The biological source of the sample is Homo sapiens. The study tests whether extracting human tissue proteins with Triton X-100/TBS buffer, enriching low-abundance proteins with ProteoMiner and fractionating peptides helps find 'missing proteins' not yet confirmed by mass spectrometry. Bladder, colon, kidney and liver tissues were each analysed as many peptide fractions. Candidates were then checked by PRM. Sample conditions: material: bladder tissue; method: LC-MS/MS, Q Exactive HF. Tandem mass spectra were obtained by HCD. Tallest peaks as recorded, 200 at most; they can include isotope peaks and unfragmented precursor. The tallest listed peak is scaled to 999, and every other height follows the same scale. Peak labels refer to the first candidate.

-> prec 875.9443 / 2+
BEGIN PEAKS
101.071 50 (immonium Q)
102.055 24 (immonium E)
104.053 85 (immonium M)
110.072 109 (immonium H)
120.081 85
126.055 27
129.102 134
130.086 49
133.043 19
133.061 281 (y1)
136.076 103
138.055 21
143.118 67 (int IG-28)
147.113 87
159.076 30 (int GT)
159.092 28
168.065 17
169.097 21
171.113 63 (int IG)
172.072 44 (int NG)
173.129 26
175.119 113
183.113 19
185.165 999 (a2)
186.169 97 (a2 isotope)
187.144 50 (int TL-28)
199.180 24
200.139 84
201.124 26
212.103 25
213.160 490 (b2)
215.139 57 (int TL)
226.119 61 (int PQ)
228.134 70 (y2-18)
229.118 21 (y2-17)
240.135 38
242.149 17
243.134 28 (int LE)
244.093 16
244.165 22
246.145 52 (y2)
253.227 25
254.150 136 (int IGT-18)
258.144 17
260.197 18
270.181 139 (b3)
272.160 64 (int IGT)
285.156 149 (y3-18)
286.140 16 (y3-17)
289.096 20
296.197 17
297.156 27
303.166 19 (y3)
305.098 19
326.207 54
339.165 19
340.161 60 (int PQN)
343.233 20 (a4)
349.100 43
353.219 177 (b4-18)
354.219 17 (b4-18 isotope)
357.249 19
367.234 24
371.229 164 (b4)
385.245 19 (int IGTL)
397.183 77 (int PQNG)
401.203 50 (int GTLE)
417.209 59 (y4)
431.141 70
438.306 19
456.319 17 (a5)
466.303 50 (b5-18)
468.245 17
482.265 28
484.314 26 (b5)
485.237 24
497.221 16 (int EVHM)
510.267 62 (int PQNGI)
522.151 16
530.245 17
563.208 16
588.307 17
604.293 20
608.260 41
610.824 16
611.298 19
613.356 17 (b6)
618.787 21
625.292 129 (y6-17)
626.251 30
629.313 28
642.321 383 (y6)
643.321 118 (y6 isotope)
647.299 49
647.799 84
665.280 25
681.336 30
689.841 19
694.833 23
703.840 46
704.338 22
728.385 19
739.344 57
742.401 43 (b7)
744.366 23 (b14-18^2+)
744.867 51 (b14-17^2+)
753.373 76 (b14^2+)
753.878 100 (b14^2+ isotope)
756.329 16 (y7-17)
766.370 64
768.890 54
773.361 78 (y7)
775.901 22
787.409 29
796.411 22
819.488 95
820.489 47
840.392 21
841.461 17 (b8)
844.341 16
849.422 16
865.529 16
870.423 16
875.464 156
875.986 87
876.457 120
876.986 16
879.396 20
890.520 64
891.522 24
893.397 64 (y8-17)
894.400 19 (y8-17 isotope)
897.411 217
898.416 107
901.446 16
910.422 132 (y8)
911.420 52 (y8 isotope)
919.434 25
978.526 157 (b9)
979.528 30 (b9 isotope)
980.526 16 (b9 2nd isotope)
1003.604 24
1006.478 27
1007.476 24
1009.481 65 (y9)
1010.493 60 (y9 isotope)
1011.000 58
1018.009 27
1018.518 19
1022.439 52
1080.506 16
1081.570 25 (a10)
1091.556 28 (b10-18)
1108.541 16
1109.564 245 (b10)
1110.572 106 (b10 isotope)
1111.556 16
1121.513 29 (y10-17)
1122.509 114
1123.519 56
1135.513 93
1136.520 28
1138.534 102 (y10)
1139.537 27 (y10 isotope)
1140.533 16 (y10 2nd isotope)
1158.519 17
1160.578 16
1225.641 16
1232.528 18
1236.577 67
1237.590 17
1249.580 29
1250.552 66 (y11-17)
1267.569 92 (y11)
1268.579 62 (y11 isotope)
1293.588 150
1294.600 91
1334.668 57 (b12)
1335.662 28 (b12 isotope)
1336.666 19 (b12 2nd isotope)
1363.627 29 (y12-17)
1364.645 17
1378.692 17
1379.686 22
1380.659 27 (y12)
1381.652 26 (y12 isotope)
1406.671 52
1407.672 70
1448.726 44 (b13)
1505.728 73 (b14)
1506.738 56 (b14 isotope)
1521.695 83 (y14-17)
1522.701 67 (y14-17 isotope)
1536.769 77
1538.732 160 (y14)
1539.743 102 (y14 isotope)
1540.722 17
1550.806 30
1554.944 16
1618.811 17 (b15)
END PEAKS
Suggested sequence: VIGTLEEVHMPQNGIN
Confidence: very strong, 99%
Modifications: none
Chemical formula: C75H123N21O25S
Theoretical neutral mass: 1749.8720 Da
Explained intensity: 61%
Protein: Ran GTPase-activating protein 1 (RANGAP1, P46060)
Location: 206-221
Order not fixed by the main ion series: V1-I2, P11-Q12